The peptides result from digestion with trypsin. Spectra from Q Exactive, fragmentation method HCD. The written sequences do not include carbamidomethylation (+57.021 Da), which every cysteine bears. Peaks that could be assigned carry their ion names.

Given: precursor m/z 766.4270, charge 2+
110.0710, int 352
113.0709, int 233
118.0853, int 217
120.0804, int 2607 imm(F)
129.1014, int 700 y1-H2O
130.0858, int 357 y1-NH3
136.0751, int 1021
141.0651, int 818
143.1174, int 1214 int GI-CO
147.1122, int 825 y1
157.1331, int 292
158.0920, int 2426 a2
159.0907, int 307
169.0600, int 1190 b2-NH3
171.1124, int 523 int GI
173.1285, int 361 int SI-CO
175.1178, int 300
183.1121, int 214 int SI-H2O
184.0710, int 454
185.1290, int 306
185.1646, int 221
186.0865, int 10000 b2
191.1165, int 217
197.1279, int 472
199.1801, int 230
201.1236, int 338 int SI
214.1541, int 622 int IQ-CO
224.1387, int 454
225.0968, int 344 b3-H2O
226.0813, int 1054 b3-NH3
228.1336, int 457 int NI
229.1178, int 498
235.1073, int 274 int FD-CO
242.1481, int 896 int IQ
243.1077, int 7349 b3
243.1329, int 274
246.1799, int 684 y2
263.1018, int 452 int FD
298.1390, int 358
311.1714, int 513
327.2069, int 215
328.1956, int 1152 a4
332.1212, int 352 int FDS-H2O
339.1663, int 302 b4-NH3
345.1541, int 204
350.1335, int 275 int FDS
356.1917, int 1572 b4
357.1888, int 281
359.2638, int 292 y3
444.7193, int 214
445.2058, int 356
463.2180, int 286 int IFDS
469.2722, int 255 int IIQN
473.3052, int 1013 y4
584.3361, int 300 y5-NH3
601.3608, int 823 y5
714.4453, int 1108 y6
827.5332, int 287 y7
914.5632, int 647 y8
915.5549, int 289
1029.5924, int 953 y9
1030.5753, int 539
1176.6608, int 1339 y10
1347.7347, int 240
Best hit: NAGIFDSIIQNIVK
Est. probability: 99%
Competing matches: none
Chemical formula: C69H114N18O21; Precursor error: -0.7 ppm; Matched intensity: 82%; Bonds covered: 12 of 13; Residues whose order the peaks leave open: N1-A2